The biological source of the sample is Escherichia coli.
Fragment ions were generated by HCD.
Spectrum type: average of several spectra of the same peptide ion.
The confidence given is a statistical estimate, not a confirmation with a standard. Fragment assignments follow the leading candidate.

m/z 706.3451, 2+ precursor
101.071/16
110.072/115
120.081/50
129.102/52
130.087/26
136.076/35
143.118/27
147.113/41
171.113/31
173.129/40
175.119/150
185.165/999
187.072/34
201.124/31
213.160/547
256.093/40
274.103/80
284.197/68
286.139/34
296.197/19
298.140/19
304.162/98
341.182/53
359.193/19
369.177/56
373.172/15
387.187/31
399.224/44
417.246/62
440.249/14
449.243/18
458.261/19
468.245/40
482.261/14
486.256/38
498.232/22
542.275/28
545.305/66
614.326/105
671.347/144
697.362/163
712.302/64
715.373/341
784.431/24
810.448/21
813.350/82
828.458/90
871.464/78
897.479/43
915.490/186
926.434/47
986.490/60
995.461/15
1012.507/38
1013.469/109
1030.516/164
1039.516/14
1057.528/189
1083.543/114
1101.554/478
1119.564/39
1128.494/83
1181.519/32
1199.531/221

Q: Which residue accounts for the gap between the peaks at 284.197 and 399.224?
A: Here the gap is 115.027, a match for aspartate (D) with its residue mass of 115.027.

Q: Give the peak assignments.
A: [(175.119, "y1"), (304.162, "y2"), (417.246, "y3"), (545.305, "y4"), (712.302, "y5"), (813.350, "y6"), (926.434, "y7"), (1013.469, "y8"), (1128.494, "y9"), (1199.531, "y10"), (213.160, "b2"), (284.197, "b3"), (399.224, "b4"), (486.256, "b5"), (614.326, "y5-H3PO4"), (715.373, "y6-H3PO4"), (828.458, "y7-H3PO4"), (915.490, "y8-H3PO4"), (498.232, "y8-H2O^2"), (1030.516, "y9-H3PO4"), (1101.554, "y10-H3PO4"), (1181.519, "y10-H2O"), (468.245, "b5-H2O"), (185.165, "a2"), (458.261, "a5"), (143.118, "int(VA-CO)"), (171.113, "int(VA)"), (173.129, "int(SI-CO)"), (187.072, "int(AD)"), (201.124, "int(SI)"), (256.093, "int(ADS-H2O)"), (274.103, "int(ADS)"), (286.139, "int(VAD)"), (373.172, "int(VADS)"), (387.187, "int(ADSI)"), (101.071, "Imm-Q")]

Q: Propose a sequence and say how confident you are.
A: LVADSITS(+79.97)QLER (confidence 0.98)

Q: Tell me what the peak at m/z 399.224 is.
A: What appears at m/z 399.224 is b4, namely the first 4 residues (LVAD), charge 1+.